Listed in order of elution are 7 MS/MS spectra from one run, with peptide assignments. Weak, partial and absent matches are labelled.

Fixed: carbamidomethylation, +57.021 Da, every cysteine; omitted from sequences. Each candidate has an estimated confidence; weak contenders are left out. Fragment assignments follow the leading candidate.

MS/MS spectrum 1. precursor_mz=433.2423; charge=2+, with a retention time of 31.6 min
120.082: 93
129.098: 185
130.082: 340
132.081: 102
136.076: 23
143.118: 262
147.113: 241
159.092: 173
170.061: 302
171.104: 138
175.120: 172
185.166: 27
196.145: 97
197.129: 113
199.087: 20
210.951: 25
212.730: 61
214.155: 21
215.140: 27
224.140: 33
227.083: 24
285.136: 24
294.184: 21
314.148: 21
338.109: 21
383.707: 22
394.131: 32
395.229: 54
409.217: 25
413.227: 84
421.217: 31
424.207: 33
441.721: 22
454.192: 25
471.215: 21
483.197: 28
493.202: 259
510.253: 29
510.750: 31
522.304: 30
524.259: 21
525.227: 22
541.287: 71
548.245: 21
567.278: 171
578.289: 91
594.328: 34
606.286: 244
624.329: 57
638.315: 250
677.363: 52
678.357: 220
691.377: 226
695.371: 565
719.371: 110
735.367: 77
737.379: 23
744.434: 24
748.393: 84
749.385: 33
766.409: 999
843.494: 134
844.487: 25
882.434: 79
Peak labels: 147.113 (y1+ +K), 624.329 (y5+), 695.371 (y6+ +A), 766.409 (y7+ +A), 383.707 (y7++), 493.202 (b5+), 606.286 (b6+ +L), 719.371 (b7+ +I), 677.363 (y6-H2O+), 748.393 (y7-H2O+), 749.385 (y7-NH3+), 224.140 (b3-H2O+), 143.118 (a2+), 214.155 (a3+), 578.289 (a6+), 691.377 (a7+), 394.131 (AAND[Cation:Na] internal)
Match: VAANDLIK plus a sodium ion in place of a proton (+21.982 Da), site not determined
Reliability: 90%
Competing matches: none in contention
Species: Brucella abortus
Precursor neutral mass: 864.470 Da

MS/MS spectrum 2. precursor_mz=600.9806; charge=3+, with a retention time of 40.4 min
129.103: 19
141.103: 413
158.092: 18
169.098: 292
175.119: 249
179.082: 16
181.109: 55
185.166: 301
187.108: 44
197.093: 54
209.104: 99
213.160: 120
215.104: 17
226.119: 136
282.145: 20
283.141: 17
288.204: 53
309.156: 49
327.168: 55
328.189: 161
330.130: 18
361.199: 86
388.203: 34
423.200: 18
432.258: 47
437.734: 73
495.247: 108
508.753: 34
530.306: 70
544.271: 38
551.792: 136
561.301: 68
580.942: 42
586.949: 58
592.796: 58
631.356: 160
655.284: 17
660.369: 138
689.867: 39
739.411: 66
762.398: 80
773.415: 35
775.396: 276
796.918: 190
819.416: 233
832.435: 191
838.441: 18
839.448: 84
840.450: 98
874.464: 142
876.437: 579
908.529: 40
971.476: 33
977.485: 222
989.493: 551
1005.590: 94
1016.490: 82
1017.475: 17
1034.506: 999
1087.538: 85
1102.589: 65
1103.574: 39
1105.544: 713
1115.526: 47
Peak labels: no ion series assigned
Match: none found
Precursor neutral mass: 1799.920 Da

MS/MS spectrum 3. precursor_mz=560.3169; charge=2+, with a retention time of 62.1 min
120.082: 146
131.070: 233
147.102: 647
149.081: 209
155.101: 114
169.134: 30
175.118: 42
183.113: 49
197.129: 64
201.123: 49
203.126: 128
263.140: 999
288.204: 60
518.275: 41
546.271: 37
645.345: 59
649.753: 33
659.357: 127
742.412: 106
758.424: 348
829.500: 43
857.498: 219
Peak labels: 263.140 (y2+ +PF), 546.271 (b5+), 659.357 (b6+ +L), 758.424 (b7+ +V), 857.498 (b8+ +V), 518.275 (a5+), 829.500 (a8+), 169.134 (VP-CO internal), 197.129 (VP internal), 120.082 (imm F)
Match: KGTCVLVVPF
Reliability: 85%
Competing matches: another sequence or form (prob. 15%)
Formula: C52H86N12O13S
Share of listed intensity explained: 54%
Species: Brucella abortus
Precursor neutral mass: 1118.619 Da

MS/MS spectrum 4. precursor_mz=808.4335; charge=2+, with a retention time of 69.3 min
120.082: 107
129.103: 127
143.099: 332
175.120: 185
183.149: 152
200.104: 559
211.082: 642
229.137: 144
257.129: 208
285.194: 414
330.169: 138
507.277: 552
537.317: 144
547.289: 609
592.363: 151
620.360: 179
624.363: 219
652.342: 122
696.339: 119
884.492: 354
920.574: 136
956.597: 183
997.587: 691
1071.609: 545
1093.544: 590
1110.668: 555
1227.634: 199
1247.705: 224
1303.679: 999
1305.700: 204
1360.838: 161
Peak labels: 1093.544 (y9+), 1303.679 (y11+ +PL), 652.342 (y11++), 200.104 (b3+ +AAG), 1227.634 (b12+), 129.103 (y1-H2O+)
Match: AAGLPLPEDLVELEK with a sodium ion in place of a proton (+21.982 Da); the site is not settled
Reliability: 40%
Competing matches: another sequence or form (prob. 60%)
Precursor neutral mass: 1614.852 Da

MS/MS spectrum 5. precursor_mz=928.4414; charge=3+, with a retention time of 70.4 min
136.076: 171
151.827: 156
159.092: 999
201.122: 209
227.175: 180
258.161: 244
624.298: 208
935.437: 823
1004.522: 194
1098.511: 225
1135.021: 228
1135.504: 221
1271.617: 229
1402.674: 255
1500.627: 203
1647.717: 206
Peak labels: 624.298 (y5+), 935.437 (y8+ +PVD), 1098.511 (y9+ +Y), 1500.627 (y13+), 1647.717 (y14+ +F), 1135.021 (y21++), 201.122 (a2+), 136.076 (imm Y), 159.092 (imm W)
Match: VEWVSLGGGIHFTGEDYPVDAFCAR at M+1
Reliability: 90%
Competing matches: none in contention
Formula: C126H180N32O38S
Share of listed intensity explained: 69%
Species: Brucella abortus
Precursor neutral mass: 2782.302 Da (M+1 peak)

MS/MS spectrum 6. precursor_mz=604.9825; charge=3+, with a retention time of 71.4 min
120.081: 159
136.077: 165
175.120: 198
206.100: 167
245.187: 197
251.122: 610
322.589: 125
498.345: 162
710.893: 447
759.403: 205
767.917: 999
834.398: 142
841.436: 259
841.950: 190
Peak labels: 175.120 (y1+ +R), 498.345 (y4+ +PLI), 710.893 (y13++), 767.917 (y14++ +N), 841.436 (y15++ +F), 759.403 (y14-NH3++), 251.122 (a2+), 120.081 (imm F)
Match: MFNSVLDTIGNTPLIR with a sodium ion in place of a proton (+21.982 Da); the site is not settled
Reliability: 40%
Competing matches: another sequence or form (prob. 60%)
Precursor neutral mass: 1811.926 Da

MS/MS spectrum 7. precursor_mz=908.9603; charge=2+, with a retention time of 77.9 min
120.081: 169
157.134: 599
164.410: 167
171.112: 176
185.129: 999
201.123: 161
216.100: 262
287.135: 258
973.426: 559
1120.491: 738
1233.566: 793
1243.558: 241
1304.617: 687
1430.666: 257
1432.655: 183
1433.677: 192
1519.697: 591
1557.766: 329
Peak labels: 973.426 (y9+), 1120.491 (y10+ +F), 1233.566 (y11+ +L), 1304.617 (y12+ +A), 1432.655 (y13+ +Q), 1519.697 (y14+ +S), 185.129 (b2+ +AL), 1557.766 (b14+), 157.134 (a2+), 171.112 (VA internal), 201.123 (IS internal), 216.100 (SQ internal), 287.135 (SQA internal), 120.081 (imm F)
Match: ALISQALFFEEASQVAA and a sodium ion in place of a proton (+21.982 Da), position not fixed by the fragments
Reliability: 90%
Competing matches: none in contention
Species: Brucella abortus
Precursor neutral mass: 1815.906 Da

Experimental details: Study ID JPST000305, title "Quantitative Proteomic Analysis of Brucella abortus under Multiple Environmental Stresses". The material is from Brucella abortus. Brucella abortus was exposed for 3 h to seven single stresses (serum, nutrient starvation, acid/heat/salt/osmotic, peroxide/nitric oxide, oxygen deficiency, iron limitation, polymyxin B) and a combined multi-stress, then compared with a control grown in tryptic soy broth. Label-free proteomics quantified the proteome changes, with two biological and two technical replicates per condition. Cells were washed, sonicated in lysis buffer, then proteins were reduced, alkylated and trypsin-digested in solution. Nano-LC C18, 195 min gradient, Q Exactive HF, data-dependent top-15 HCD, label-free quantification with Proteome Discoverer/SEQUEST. The sample: strain: 104-M; material: cells. For digestion, trypsin was used.